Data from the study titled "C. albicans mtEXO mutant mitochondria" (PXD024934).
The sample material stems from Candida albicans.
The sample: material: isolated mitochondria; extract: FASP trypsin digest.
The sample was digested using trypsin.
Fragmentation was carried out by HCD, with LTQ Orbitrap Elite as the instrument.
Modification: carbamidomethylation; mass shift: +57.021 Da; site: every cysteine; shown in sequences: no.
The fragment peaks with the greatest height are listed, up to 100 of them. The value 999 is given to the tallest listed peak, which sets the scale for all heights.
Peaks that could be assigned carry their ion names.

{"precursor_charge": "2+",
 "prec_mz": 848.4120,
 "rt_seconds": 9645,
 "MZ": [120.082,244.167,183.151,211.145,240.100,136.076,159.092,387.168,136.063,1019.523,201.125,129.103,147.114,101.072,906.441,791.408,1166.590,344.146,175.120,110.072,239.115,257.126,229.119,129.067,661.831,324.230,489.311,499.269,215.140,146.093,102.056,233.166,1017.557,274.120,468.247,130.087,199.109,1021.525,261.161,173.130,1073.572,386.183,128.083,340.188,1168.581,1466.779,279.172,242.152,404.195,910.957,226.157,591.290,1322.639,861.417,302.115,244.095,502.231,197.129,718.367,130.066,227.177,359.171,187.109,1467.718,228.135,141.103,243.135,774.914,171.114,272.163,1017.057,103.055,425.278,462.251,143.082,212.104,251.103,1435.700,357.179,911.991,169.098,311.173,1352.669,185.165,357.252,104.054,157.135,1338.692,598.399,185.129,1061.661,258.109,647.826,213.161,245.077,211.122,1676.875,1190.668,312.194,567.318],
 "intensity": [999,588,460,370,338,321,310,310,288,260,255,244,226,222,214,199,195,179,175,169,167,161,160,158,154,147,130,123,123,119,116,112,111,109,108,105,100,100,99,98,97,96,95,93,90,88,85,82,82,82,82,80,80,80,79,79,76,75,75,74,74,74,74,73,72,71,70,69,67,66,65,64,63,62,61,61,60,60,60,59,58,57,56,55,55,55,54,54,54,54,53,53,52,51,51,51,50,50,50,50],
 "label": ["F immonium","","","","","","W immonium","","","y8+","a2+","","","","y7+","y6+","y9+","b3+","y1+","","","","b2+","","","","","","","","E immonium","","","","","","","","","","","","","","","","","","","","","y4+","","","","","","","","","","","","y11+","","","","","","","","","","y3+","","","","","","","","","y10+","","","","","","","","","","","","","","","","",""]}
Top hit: VEDWFIDSLETWR
Conf.: 0.99
Mods: none
Theoretical neutral mass: 1694.7940 Da
Precursor mass error: +9.1 ppm
Explained intensity: 26%
Bond coverage: 9 of 12
Protein's organism: Candida albicans
Observed mass: 1694.809 Da